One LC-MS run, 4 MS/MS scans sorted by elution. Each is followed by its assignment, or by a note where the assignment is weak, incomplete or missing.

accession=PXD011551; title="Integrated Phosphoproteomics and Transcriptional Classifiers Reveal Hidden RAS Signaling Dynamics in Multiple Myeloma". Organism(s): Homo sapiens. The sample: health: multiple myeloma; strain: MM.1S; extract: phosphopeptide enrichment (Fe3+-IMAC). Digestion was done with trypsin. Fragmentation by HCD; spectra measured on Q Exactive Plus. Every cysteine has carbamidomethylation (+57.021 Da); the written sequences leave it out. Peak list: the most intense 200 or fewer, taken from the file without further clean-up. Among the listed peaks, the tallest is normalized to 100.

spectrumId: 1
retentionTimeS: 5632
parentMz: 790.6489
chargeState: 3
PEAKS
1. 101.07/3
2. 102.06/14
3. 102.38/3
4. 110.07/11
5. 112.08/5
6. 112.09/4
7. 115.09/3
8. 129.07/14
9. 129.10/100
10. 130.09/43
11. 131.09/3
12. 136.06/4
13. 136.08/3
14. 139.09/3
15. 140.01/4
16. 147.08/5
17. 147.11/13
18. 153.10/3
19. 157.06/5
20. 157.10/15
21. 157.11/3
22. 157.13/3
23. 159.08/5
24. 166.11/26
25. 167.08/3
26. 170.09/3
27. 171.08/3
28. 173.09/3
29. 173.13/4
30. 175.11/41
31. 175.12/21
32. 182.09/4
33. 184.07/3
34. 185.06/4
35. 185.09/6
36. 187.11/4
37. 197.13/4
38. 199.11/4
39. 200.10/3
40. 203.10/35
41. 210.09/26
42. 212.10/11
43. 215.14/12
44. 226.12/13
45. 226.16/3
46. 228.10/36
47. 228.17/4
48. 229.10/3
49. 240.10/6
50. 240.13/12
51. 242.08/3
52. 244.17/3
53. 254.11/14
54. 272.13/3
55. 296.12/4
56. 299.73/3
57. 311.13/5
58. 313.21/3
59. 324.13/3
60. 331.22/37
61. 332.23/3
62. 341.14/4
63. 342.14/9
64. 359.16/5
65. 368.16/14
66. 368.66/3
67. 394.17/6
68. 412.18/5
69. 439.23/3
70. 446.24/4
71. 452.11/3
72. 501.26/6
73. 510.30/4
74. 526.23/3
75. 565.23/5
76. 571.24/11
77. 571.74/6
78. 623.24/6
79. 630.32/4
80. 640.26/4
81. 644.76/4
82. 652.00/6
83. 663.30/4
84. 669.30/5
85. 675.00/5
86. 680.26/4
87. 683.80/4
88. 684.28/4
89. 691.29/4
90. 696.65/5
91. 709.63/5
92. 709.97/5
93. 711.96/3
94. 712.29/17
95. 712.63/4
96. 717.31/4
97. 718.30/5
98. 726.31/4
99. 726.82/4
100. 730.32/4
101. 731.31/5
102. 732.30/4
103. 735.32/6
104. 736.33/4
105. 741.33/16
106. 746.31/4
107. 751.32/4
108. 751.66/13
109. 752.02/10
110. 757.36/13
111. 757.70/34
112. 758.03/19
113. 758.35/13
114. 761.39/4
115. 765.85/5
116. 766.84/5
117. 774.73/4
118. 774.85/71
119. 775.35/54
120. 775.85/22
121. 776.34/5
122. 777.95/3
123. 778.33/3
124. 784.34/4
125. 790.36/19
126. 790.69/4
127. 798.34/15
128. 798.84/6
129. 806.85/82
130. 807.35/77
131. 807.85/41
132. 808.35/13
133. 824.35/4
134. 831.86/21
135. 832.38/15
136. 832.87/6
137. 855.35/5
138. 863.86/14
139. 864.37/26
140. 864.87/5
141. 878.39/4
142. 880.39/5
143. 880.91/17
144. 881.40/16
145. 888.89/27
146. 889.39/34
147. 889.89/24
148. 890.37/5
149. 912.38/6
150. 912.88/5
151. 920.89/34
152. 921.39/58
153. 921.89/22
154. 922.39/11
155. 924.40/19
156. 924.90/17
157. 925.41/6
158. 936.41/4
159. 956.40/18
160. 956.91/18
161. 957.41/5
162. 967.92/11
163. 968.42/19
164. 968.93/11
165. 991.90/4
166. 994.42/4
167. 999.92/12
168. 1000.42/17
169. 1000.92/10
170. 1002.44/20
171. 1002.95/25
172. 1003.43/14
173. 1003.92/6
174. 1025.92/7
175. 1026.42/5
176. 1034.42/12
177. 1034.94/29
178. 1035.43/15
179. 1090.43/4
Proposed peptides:
- TTS[+79.9663]SANNPNLM[+15.9949]YQDECDRR selected as M+2: 80%
- TTSS[+79.9663]ANNPNLM[+15.9949]YQDECDRR selected as M+2: 10%
- TTS[+79.9663]SAN[+0.9840]NPNLM[+15.9949]YQDECDRR selected as M+1: 5%
Ion assignments, assuming the first:
101.07  imm(Q)
102.06  imm(E)
112.09  imm(R-NH3)
136.08  imm(Y)
157.11  y1-H2O
166.11  y2++
175.11  a2
175.12  y1
185.09  b2-H2O
203.10  b2
272.13  b3-H3PO4
313.21  y2-H2O
331.22  y2
332.23  y2 M+1
359.16  b4-H3PO4
368.16  y5++
368.66  y5++ M+1
439.23  int. NPNL
446.24  y3
571.24  y8++
571.74  y8++ M+1
644.76  y9++
717.31  y5-H2O
718.30  y5-NH3
735.32  y5
736.33  y5 M+1
774.85  y12-CH4SO++
775.35  y12-CH4SO++ M+1
775.85  y12-CH4SO++ M+2
798.34  y12-NH3++
798.84  y12-NH3++ M+1
806.85  y12++
807.35  y12++ M+1
807.85  y12++ M+2
808.35  y12++ M+3
831.86  y13-CH4SO++
855.35  y13-NH3++
863.86  y13++
888.89  y14-CH4SO++
889.39  y14-CH4SO++ M+1
889.89  y14-CH4SO++ M+2
912.38  y14-NH3++
912.88  y14-NH3++ M+1
920.89  y14++
921.39  y14++ M+1
921.89  y14++ M+2
922.39  y14++ M+3
956.40  y15++
956.91  y15++ M+1
957.41  y15++ M+2
967.92  y16-CH4SO++
968.42  y16-CH4SO++ M+1
968.93  y16-CH4SO++ M+2
999.92  y16++
1000.42  y16++ M+1
1000.92  y16++ M+2
1034.42  y17-H3PO4++

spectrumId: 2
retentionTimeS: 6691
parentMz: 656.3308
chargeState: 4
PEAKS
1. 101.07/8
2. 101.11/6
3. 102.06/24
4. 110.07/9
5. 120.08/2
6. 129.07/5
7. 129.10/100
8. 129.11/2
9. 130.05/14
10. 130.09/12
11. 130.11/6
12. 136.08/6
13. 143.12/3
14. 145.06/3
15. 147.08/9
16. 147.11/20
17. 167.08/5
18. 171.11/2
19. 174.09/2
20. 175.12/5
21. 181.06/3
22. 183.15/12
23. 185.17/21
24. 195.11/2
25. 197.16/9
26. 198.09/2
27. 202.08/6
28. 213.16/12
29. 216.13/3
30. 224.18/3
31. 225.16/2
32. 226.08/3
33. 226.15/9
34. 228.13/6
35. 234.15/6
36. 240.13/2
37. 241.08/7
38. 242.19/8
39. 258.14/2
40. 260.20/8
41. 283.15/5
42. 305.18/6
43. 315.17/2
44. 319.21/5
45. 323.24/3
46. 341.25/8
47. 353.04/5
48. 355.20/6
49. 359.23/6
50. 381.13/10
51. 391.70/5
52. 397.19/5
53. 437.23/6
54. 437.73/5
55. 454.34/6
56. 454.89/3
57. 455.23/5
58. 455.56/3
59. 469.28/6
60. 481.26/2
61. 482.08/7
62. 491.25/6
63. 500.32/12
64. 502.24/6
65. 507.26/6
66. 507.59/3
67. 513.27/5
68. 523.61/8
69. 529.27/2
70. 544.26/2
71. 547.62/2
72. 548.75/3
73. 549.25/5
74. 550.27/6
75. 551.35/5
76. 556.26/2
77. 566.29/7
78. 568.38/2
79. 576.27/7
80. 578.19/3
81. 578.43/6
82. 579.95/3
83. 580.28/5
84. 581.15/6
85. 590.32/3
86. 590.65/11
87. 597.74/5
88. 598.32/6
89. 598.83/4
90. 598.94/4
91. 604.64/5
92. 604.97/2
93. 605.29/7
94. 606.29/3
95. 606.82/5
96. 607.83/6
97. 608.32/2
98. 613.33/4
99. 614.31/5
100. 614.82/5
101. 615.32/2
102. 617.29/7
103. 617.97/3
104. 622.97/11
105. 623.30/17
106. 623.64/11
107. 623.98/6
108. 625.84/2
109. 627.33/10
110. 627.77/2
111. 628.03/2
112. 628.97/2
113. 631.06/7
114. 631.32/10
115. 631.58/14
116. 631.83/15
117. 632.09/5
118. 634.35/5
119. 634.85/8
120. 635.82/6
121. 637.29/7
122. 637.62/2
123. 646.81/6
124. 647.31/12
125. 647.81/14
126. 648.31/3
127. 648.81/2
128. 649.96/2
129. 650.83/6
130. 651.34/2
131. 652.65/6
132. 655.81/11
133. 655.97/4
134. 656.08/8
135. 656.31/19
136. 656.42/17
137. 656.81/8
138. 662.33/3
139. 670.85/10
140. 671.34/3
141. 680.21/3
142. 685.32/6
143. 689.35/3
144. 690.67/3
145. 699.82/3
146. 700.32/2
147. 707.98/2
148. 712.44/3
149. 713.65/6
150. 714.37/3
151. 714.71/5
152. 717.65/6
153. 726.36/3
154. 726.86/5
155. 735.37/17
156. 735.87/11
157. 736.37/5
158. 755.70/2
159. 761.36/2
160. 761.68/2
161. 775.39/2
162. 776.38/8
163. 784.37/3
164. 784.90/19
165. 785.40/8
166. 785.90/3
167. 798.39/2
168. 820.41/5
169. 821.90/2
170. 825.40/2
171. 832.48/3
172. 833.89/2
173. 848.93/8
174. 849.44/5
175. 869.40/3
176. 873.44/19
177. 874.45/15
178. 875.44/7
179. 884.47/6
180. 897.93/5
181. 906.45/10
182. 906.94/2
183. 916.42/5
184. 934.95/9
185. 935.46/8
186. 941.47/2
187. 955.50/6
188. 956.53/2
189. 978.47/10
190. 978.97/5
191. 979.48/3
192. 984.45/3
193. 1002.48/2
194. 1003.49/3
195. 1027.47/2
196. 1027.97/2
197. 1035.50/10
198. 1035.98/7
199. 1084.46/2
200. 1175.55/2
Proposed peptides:
- KLVINSGN[+0.9840]GAVEDRKPS[+79.9663]GLNGEASK selected as M+1: 90%
Mods: deamidation on N8 and phosphorylation on S17; Monoisotopic mass: 2620.2858 Da; Order taken from the database: K1-L2, S6-G7, E12-D13, R14-S17, G18-L19, G21-E22
Ion assignments:
101.11  a1
102.06  imm(E)
129.10  y1-H2O
129.11  imm(R)
130.09  y1-NH3
147.11  y1
216.13  y2-H2O
224.18  b2-H2O
225.16  b2-NH3
228.13  int. GAV
234.15  y2
242.19  b2
305.18  y3
315.17  int. INS
319.21  b6-H2O++
323.24  b3-H2O
341.25  b3
454.34  b4
491.25  y5
529.27  int. EDRK
551.35  b5-NH3
556.26  y15+++
568.38  b5
579.95  y16+++
580.28  y16+++ M+1
605.29  y6
613.33  y12-H3PO4++
637.29  y18+++
637.62  y18+++ M+1
656.08  precursor++++
662.33  y12++
670.85  y13-H3PO4++
671.34  y13-H3PO4++ M+1
712.44  b7
735.37  y14-H3PO4++
735.87  y14-H3PO4++ M+1
736.37  y14-H3PO4++ M+2
775.39  y8
784.37  y14++
784.90  y15-H3PO4++
785.40  y15-H3PO4++ M+1
833.89  y15++
848.93  y17-H3PO4++
849.44  y17-H3PO4++ M+1
869.40  y16++
897.93  y17++
906.45  y18-H3PO4++
906.94  y18-H3PO4++ M+1
934.95  y19-H3PO4++
935.46  y19-H3PO4++ M+1
941.47  y10-H3PO4
978.47  y20-H3PO4++
978.97  y20-H3PO4++ M+1
1027.47  y20++
1027.97  y20++ M+1
1035.50  y21-H3PO4++

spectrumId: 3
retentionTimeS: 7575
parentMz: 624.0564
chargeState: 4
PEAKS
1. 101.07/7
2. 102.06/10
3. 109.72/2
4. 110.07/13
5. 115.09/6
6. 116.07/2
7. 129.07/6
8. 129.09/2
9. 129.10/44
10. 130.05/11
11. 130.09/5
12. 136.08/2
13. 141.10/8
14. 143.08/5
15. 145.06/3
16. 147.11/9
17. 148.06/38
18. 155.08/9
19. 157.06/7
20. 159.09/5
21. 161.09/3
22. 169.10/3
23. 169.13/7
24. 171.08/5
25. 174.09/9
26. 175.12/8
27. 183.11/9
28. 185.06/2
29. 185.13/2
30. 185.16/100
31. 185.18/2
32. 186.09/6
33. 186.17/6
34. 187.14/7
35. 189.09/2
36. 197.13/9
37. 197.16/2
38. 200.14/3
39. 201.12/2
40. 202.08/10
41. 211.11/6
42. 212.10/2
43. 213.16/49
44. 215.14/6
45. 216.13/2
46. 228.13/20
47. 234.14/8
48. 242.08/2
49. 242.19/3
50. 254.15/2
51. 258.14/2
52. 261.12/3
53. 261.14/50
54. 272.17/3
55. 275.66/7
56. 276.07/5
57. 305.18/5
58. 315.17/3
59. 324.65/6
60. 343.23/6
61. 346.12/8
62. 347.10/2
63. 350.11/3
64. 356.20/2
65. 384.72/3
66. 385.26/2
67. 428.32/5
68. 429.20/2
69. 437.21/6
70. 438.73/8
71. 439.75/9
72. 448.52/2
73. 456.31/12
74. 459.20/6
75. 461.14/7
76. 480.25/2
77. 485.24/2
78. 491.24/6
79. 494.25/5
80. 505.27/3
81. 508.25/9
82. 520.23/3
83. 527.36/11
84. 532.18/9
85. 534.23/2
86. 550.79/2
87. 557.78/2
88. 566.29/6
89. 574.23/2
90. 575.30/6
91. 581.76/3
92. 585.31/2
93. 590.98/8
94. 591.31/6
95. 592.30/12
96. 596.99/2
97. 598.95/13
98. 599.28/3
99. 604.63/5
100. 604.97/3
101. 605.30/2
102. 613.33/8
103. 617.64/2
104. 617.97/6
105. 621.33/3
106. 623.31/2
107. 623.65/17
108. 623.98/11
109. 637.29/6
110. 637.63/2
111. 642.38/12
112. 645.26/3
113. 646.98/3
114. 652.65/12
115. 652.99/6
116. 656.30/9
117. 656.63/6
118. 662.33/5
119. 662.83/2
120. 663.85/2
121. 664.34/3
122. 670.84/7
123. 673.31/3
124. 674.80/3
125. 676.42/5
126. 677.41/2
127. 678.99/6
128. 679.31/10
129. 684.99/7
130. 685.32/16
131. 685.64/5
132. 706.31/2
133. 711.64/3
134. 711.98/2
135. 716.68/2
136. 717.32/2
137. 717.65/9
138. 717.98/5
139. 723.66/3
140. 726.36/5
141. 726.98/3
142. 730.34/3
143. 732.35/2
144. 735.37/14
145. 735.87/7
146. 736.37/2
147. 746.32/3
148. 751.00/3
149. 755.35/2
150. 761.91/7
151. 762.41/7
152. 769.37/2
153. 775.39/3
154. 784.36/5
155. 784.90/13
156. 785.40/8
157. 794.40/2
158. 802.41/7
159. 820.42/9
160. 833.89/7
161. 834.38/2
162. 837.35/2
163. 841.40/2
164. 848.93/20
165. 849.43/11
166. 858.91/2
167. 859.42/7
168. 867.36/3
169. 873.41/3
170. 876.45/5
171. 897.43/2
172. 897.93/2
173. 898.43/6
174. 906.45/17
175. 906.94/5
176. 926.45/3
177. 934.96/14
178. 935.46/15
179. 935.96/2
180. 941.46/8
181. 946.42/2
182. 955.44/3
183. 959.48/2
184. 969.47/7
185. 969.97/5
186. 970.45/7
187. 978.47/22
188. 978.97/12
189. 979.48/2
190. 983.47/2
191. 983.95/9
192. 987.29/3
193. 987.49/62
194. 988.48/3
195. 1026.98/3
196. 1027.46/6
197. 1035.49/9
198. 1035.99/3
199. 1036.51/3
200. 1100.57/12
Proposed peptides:
- LVINSGN[+0.9840]GAVEDRKPS[+79.9663]GLNGEASK: 90%
Mods: deamidation on N7 and phosphorylation on S16; Monoisotopic mass: 2492.1908 Da; Order taken from the database: L1-V2, I3-N4, G8-A9, E11-D12, R13-K14, P15-S16, G17-N19, G20-E21
Ion assignments:
102.06  imm(E)
129.10  y1-H2O
130.09  y1-NH3
147.11  y1
185.16  a2
186.17  a2 M+1
213.16  b2
216.13  y2-H2O
228.13  int. GAV
234.14  y2
305.18  y3
315.17  int. INS
491.24  y5
520.23  y10++
598.95  y17+++
613.33  y12-H3PO4++
637.29  y18+++
656.30  y19+++
656.63  y19+++ M+1
662.33  y12++
662.83  y12++ M+1
670.84  y13-H3PO4++
685.32  y20+++
685.64  y20+++ M+1
730.34  b21+++
735.37  y14-H3PO4++
735.87  y14-H3PO4++ M+1
736.37  y14-H3PO4++ M+2
775.39  y8
784.36  y14++
784.90  y15-H3PO4++
785.40  y15-H3PO4++ M+1
820.42  y16-H3PO4++
833.89  y15++
848.93  y17-H3PO4++
849.43  y17-H3PO4++ M+1
906.45  y18-H3PO4++
906.94  y18-H3PO4++ M+1
934.96  y19-H3PO4++
935.46  y19-H3PO4++ M+1
935.96  y19-H3PO4++ M+2
941.46  y10-H3PO4
946.42  y18-H2O++
955.44  y18++
978.47  y20-H3PO4++
978.97  y20-H3PO4++ M+1
979.48  y20-H3PO4++ M+2
983.95  y19++
1027.46  y20++
1035.49  y21-H3PO4++
1035.99  y21-H3PO4++ M+1
1036.51  y21-H3PO4++ M+2

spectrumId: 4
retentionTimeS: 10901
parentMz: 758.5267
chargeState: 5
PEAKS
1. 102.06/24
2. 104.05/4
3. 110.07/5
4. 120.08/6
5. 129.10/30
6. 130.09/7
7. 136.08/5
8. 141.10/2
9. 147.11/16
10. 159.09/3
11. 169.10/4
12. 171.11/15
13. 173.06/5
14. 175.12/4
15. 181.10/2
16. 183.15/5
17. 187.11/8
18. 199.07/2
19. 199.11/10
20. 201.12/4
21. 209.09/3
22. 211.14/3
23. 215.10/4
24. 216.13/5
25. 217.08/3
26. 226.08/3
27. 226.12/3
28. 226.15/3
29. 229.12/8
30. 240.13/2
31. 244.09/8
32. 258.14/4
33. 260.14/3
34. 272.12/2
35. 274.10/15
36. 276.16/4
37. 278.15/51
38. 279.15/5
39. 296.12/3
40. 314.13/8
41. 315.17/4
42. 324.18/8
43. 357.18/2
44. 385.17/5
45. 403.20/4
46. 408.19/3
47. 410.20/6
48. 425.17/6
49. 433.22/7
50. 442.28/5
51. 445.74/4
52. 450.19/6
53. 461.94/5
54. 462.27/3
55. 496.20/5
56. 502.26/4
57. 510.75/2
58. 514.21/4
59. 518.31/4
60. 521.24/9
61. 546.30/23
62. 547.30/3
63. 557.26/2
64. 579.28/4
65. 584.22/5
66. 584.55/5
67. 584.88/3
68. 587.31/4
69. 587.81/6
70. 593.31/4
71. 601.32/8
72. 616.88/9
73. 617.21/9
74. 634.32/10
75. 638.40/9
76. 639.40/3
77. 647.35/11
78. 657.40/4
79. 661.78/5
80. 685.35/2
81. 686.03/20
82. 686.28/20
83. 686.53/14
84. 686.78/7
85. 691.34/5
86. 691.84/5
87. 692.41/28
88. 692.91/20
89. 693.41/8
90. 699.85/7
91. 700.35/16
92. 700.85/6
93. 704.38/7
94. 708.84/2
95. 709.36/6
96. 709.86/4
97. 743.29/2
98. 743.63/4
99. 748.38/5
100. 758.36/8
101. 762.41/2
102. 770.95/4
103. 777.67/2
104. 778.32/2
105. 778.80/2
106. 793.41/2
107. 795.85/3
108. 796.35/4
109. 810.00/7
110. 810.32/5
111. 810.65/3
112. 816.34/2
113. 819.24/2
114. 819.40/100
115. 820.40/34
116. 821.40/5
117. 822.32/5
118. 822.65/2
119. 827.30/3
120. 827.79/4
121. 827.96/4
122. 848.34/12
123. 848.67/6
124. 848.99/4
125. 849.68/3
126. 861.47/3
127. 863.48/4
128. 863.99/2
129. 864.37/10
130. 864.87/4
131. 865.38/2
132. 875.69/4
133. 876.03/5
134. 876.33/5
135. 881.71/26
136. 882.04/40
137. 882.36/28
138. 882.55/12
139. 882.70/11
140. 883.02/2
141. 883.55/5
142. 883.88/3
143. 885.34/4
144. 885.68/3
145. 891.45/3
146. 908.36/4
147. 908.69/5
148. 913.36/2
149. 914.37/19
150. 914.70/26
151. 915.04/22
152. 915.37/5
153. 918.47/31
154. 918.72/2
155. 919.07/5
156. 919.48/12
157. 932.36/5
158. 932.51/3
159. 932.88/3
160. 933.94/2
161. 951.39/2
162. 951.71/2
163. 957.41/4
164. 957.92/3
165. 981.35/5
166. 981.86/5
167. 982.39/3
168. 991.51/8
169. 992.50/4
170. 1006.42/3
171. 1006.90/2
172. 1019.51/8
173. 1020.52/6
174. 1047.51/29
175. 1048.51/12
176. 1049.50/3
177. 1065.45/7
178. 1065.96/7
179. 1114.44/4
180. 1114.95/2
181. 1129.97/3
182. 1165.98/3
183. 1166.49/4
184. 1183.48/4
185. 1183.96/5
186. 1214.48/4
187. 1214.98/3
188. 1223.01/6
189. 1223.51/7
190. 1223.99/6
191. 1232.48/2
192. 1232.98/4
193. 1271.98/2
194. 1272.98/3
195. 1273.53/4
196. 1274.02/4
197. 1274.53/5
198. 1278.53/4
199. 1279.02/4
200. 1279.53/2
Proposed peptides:
- REFITGDVEPTDAESEWHS[+79.9663]ENEEEEKLAGDMK selected as M+1: 85%
- REFITGDVEPTDAES[+79.9663]EWHSENEEEEKLAGDMK selected as M+1: 10%
Mods: phosphorylation on S19; Monoisotopic mass: 3786.5880 Da; Order taken from the database: R1-F3, P10-T11, A13-E14, S15-E16, H18-E23, G29-D30
Ion assignments, assuming the first:
102.06  imm(E)
104.05  imm(M)
110.07  imm(H)
120.08  imm(F)
129.10  y1-H2O
130.09  y1-NH3
147.11  y1
159.09  imm(W)
171.11  int. PT-CO
173.06  int. GD
181.10  int. PT-H2O
187.11  int. DV-CO
199.07  int. TD-H2O
199.11  int. PT
201.12  int. VE-CO
215.10  int. DV
217.08  int. TD
226.08  int. EN-H2O
229.12  int. VE
240.13  int. EK-H2O
244.09  int. EN
258.14  int. EK
260.14  y2-H2O
272.12  int. GDV
274.10  int. TGD
278.15  y2
279.15  y2 M+1
296.12  int. PTD-H2O
314.13  int. PTD
315.17  b5-H2O++
324.18  b5++
357.18  int. LAGD
385.17  int. PTDA
410.20  b7++
433.22  b3
450.19  y4
510.75  y9++
514.21  int. PTDAE
518.31  a4
521.24  y5
546.30  b4
547.30  b4 M+1
634.32  y6
647.35  b5
704.38  b6
743.29  y18+++
743.63  y18+++ M+1
762.41  y7
795.85  y14-H3PO4++
796.35  y14-H3PO4++ M+1
810.00  y20+++
819.40  b7
820.40  b7 M+1
821.40  b7 M+2
848.34  y21+++
848.67  y21+++ M+1
864.37  y15-H3PO4++
864.87  y15-H3PO4++ M+1
865.38  y15-H3PO4++ M+2
891.45  y8
913.36  y15++
914.37  y23+++
914.70  y23+++ M+1
915.04  y23+++ M+2
915.37  y23+++ M+3
918.47  b8
919.48  b8 M+1
957.41  y16-H3PO4++
1006.42  y16++
1019.51  a9
1020.52  a9 M+1
1047.51  b9
1048.51  b9 M+1
1065.45  y18-H3PO4++
1065.96  y18-H3PO4++ M+1
1114.44  y18++
1114.95  y18++ M+1
1129.97  y19-H3PO4++
1214.48  y20++
1214.98  y20++ M+1
1223.01  y21-H3PO4++
1223.51  y21-H3PO4++ M+1
1273.53  y22-H3PO4++
1274.02  y22-H3PO4++ M+1
1274.53  y22-H3PO4++ M+2